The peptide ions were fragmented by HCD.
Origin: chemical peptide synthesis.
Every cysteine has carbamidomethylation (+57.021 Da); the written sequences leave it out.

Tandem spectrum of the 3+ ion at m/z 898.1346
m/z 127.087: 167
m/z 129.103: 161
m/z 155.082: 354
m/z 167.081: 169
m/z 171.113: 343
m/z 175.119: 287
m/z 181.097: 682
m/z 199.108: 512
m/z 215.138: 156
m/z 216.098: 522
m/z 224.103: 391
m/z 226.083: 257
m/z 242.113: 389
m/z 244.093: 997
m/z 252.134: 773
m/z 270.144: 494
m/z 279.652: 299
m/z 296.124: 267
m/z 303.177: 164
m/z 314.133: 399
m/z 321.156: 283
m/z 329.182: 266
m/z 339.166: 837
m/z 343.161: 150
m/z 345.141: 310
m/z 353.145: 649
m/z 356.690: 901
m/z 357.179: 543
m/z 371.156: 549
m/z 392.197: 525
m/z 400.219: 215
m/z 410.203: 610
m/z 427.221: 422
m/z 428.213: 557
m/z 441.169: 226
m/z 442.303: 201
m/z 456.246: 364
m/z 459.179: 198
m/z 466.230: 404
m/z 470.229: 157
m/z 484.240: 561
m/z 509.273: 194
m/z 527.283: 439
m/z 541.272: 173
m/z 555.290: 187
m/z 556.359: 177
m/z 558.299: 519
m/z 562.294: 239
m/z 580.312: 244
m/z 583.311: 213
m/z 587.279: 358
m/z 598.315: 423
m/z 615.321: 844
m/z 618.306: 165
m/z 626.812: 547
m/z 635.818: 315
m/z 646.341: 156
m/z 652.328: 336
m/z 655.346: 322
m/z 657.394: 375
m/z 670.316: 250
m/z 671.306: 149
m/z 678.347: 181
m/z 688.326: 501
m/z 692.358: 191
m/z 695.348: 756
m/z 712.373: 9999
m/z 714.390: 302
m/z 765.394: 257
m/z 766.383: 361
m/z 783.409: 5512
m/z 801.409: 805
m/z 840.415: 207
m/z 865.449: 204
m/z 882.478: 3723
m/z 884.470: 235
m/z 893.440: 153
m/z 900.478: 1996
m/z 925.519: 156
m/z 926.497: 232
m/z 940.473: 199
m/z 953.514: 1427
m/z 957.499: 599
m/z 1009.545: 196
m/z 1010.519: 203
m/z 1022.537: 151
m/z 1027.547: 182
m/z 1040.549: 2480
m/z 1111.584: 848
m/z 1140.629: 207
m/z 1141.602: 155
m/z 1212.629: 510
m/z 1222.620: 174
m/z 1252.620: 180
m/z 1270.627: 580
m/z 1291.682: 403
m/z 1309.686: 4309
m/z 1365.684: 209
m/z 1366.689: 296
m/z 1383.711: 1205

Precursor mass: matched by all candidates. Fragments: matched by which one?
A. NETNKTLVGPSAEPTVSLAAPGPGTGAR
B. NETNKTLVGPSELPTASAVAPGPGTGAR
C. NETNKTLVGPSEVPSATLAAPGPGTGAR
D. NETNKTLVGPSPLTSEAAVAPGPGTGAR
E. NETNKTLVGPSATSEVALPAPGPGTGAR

NETNKTLVGPSELPTASAVAPGPGTGAR (B).

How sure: confident, 99%
Peaks accounted for:
| m/z | ion |
|---|---|
| 127.087 | GP-CO internal |
| 155.082 | GP internal |
| 171.113 | AV internal |
| 175.119 | y1 |
| 181.097 | PT-H2O internal |
| 199.108 | PT internal |
| 215.138 | TL internal |
| 216.098 | a2 |
| 224.103 | GPS-H2O internal |
| 226.083 | b2-H2O |
| 242.113 | GPS internal |
| 244.093 | b2 |
| 252.134 | PGP internal |
| 270.144 | PTA internal |
| 279.652 | y6++ |
| 296.124 | PSE-H2O internal |
| 303.177 | y3 |
| 314.133 | PSE internal |
| 329.182 | ASAV internal |
| 345.141 | b3 |
| 356.690 | y8++ |
| 357.179 | PTAS internal |
| 371.156 | GPSE internal |
| 410.203 | PGPGT internal |
| 427.221 | PSEL internal |
| 428.213 | PTASA internal |
| 441.169 | b4-H2O |
| 442.303 | KTLV internal |
| 459.179 | b4 |
| 527.283 | PTASAV internal |
| 541.272 | y6-NH3 |
| 558.299 | y6 |
| 562.294 | b11-H2O++ |
| 587.279 | b5 |
| 615.321 | y7 |
| 626.812 | b12-H2O++ |
| 635.818 | b12++ |
| 646.341 | y15-H2O++ |
| 655.346 | y15++ |
| 670.316 | b6-H2O |
| 688.326 | b6 |
| 692.358 | b13++ |
| 695.348 | y8-NH3 |
| 712.373 | y8 |
| 765.394 | y9-H2O |
| 766.383 | y9-NH3 |
| 783.409 | y9 |
| 801.409 | b7 |
| 865.449 | y10-NH3 |
| 882.478 | y10 |
| 900.478 | b8 |
| 940.473 | b9-NH3 |
| 953.514 | y11 |
| 957.499 | b9 |
| 1022.537 | y12-H2O |
| 1040.549 | y12 |
| 1111.584 | y13 |
| 1212.629 | y14 |
| 1252.620 | b12-H2O |
| 1270.627 | b12 |
| 1291.682 | y15-H2O |
| 1309.686 | y15 |
| 1366.689 | b13-NH3 |
| 1383.711 | b13 |